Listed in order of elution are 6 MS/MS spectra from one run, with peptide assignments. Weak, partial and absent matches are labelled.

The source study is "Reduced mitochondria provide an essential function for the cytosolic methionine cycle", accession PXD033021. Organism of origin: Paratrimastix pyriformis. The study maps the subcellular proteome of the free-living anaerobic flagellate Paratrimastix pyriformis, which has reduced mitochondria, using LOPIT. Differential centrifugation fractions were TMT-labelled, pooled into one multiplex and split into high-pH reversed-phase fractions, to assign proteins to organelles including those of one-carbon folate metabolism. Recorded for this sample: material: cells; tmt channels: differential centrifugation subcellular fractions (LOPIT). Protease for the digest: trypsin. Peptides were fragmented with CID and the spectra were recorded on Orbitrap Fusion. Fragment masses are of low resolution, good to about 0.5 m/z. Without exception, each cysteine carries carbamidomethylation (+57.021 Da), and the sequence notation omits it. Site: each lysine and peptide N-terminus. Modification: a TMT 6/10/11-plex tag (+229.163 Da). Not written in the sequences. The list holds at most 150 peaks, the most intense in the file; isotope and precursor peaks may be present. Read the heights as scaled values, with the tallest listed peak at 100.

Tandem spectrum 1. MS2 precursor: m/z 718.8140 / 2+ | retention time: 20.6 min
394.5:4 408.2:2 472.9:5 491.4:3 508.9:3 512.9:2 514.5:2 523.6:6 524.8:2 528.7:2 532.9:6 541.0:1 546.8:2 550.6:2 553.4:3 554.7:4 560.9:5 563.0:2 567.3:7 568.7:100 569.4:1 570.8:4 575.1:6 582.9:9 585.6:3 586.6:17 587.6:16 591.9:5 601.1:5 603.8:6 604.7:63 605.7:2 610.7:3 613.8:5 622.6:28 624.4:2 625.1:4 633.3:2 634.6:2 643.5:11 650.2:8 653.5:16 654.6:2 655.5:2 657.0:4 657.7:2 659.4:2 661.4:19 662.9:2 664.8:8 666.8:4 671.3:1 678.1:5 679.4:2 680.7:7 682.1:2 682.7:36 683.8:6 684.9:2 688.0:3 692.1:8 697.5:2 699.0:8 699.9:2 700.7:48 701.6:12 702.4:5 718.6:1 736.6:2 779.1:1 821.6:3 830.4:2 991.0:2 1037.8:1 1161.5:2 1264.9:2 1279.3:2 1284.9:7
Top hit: not identified

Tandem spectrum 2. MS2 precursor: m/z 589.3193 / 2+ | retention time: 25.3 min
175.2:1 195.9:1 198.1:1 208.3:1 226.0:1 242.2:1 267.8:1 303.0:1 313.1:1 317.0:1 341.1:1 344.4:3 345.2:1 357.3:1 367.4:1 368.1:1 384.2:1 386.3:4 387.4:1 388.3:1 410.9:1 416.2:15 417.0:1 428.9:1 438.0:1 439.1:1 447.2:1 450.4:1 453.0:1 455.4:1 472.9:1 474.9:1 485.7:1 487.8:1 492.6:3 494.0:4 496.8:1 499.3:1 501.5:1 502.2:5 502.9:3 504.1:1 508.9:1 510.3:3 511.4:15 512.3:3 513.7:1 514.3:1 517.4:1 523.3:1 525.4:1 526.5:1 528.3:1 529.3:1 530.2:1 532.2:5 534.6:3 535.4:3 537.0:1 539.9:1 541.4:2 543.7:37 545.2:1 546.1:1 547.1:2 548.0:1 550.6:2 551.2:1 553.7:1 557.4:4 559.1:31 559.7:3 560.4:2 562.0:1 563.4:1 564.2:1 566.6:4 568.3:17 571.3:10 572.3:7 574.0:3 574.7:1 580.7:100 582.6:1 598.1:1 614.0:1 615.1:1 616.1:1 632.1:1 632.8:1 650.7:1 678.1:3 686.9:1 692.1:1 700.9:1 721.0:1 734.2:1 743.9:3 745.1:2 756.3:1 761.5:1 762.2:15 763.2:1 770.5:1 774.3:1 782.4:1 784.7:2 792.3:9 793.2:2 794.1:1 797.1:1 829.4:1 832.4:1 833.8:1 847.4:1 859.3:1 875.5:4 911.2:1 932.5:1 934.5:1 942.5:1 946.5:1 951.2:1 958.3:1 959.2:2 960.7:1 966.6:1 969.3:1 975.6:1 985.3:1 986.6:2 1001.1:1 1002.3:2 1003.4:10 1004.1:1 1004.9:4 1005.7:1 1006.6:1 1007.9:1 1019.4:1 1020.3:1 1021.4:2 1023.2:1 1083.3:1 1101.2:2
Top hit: RCSEIQR (80%) or anything else (20%)
Matched peaks:
mz,ion
416.2,y3
792.3,y6
386.3,b1
762.2,b4
875.5,b5
1003.4,b6
502.2,b6^2
580.7,p-18^2
387.4,b1 13C
763.2,b4 13C
793.2,y6 13C

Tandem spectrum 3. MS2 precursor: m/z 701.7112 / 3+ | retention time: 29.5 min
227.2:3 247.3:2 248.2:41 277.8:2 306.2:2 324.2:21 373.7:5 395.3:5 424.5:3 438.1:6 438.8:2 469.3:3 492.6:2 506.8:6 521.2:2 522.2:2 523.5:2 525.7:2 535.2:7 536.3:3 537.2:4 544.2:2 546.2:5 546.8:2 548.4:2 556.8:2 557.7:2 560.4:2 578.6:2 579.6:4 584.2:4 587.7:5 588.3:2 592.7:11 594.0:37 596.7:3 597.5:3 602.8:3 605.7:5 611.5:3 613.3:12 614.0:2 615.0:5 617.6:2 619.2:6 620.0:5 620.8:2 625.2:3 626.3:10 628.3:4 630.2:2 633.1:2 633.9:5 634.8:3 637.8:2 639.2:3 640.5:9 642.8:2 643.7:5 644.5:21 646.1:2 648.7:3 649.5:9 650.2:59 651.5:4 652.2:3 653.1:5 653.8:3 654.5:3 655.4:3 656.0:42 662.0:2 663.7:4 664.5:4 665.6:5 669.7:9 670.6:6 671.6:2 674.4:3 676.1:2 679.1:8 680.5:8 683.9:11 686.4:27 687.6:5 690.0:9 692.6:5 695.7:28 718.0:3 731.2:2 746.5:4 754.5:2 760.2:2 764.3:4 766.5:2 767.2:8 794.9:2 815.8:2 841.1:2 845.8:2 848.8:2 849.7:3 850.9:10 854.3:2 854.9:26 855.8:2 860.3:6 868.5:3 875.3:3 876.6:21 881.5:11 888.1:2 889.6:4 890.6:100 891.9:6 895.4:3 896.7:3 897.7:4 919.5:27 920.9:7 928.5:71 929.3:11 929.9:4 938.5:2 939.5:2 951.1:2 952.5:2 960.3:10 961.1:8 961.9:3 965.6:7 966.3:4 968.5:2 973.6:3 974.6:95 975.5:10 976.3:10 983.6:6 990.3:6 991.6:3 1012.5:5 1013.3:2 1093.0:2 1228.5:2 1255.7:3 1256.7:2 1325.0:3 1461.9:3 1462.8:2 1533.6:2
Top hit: not identified

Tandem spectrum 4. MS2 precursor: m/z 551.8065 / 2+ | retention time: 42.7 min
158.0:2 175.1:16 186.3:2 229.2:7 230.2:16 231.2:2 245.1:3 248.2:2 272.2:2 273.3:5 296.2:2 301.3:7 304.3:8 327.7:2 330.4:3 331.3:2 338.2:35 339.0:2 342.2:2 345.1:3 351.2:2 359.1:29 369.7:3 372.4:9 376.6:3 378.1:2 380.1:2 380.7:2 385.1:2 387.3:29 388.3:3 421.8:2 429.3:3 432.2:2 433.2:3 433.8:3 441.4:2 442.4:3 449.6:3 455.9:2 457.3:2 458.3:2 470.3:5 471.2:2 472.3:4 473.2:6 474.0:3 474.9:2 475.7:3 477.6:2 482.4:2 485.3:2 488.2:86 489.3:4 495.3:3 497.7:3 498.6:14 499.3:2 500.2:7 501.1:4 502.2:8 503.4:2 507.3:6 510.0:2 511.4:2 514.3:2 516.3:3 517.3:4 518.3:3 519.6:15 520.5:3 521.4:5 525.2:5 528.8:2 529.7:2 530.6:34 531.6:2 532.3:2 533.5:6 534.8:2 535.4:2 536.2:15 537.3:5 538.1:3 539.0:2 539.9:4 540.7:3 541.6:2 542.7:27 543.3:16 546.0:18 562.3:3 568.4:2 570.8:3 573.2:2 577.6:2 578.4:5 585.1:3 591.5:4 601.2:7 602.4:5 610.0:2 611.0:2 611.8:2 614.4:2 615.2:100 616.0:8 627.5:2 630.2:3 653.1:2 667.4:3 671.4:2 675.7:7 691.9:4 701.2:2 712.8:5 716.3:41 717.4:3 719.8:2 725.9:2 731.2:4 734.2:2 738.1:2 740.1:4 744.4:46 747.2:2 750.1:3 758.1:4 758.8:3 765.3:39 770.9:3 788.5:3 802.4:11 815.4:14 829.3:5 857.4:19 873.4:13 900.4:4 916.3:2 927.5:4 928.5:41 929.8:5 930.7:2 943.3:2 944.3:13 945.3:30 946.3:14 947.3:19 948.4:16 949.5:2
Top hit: AAQDELAR (80%) or anything else (20%)
Matched peaks:
mz,ion
175.1,y1
359.1,y3
488.2,y4
802.4,y7
372.4,b2
500.2,b3
615.2,b4
744.4,b5
857.4,b6
928.5,b7
158.0,y1-17
470.3,y4-18
472.3,a3
542.7,p-18^2
489.3,y4 13C
616.0,b4 13C

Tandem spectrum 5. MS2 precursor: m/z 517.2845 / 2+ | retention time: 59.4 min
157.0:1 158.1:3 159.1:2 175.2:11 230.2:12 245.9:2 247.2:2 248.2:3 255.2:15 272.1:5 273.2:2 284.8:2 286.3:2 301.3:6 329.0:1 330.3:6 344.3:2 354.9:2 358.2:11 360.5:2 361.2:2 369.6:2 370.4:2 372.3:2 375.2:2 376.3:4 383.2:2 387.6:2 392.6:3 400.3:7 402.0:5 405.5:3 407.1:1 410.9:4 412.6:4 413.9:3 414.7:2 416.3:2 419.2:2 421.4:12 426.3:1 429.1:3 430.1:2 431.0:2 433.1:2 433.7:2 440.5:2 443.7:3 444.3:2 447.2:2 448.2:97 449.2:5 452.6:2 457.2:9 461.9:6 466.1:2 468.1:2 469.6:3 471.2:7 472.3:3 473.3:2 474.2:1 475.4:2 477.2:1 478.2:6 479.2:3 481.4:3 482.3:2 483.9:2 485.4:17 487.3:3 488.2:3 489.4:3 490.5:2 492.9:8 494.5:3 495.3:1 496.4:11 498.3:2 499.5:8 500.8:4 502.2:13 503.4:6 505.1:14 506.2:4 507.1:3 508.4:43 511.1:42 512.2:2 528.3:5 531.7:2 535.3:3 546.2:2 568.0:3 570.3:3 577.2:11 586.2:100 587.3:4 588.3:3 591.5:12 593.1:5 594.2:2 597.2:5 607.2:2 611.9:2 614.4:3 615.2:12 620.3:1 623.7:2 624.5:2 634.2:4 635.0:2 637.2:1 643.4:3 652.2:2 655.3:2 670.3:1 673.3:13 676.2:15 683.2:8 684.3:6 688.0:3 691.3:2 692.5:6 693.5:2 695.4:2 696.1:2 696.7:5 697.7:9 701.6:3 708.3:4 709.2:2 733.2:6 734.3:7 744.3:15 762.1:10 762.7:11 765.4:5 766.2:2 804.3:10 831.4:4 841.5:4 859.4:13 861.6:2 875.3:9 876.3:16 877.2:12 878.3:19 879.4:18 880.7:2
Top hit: AVADSWR (75%) or anything else (25%)
Matched peaks:
mz,ion
175.2,y1
361.2,y2
448.2,y3
400.3,b2
471.2,b3
586.2,b4
673.3,b5
859.4,b6
158.1,y1-17
841.5,b6-18
372.3,a2
508.4,p-18^2
449.2,y3 13C
587.3,b4 13C

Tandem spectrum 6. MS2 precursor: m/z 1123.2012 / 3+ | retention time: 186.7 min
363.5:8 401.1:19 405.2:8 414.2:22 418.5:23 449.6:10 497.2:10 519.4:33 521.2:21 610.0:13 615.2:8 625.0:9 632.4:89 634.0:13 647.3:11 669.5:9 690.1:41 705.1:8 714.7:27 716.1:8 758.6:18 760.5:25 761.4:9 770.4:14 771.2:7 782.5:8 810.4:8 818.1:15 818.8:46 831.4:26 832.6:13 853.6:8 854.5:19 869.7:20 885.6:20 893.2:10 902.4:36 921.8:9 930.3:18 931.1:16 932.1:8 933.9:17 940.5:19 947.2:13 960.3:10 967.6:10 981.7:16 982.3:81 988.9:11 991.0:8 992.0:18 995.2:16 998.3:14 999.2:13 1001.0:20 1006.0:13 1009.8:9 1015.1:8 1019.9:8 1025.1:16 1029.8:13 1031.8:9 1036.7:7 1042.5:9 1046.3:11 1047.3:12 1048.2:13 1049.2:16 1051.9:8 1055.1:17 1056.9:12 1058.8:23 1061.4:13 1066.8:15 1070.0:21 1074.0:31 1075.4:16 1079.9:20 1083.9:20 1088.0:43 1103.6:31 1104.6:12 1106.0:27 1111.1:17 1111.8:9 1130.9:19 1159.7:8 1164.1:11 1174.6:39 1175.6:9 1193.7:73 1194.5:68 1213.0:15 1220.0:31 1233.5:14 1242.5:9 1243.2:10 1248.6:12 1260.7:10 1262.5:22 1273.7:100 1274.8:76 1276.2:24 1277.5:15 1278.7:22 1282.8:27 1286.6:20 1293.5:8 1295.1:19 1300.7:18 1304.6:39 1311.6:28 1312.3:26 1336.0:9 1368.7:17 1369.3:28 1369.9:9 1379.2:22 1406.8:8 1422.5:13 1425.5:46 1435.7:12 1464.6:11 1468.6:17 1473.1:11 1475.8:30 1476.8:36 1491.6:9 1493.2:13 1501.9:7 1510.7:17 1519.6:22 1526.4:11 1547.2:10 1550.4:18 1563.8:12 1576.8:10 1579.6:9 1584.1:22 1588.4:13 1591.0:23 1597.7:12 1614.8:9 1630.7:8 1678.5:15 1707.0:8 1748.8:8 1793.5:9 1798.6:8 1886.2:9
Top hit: WDQTWDIVSDDDQELVDM(ox)LGELTSGVR (98%)
Chemical formula: C142[13C]4H224N35[15N]O53S
Calculated mass: 3366.5765 Da
Precursor error: +1.6 ppm
Matched peaks:
mz,ion
519.4,y5
632.4,y6
1193.7,y11
947.2,y17^2
1048.2,y19^2
1476.8,y26^2
760.5,b4
1174.6,b7
1273.7,b8
853.6,b12^2
982.3,b14^2
1088.0,b16^2
1368.7,b21^2
1425.5,b22^2
1475.8,b10 or b23^2
1175.6,b7 13C
1194.5,y11 13C
1274.8,b8 13C